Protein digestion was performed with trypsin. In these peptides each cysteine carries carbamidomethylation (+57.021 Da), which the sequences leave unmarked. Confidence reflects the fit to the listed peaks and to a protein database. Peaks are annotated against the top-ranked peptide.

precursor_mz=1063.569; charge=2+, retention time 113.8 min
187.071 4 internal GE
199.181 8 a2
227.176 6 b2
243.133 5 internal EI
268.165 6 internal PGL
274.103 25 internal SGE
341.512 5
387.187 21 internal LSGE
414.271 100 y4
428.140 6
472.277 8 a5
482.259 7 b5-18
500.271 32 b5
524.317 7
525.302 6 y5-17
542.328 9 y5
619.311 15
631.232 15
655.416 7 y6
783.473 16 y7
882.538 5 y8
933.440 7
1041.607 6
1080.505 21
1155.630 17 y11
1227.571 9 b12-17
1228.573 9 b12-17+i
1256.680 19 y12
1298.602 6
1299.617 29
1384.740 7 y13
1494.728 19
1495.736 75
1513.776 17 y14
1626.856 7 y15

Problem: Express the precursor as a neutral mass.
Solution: From (m/z − 1.00728) × 2 we get 2125.123 Da.

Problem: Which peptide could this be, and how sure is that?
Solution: ILSGEIEQTDGTVQLQPGLK (very high, 99%)